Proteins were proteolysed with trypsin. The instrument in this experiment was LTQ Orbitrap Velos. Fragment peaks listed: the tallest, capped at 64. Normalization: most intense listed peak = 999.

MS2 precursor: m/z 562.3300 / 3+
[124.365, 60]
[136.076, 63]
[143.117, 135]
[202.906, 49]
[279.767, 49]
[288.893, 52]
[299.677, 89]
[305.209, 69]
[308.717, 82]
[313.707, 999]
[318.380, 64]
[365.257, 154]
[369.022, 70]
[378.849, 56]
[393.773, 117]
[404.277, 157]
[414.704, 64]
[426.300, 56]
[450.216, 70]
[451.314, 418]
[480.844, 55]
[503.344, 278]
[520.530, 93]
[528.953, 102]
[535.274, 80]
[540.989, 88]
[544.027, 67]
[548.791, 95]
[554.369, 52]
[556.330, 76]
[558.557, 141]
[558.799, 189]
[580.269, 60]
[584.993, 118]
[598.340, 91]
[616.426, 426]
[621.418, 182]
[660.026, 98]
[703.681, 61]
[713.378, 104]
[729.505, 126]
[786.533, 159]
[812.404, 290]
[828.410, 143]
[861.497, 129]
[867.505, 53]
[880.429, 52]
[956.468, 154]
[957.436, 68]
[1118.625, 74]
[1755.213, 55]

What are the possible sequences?
#1 [+304.2054]-VVLLGADDM[+15.9949]K[+304.2054] 99%

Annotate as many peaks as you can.
y1 at 451.314, y2 at 598.340, y2^2 at 299.677, y3 at 713.378, y4 at 828.410, y4^2 at 414.704, y5^2 at 450.216, y6 at 956.468, y7^2 at 535.274, b1 at 404.277, b2 at 503.344, b3 at 616.426, b4 at 729.505, b5 at 786.533, y8-CH4SO at 1118.625, precursor-CH4SO^3 at 540.989, precursor-H2O^3 at 556.330, tag ion at 305.209

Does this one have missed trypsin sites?
It has none.

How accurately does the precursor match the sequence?
The error is -0.5 ppm relative to the theoretical m/z of 562.3303.

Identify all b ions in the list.
b1, b2, b3, b4 and b5.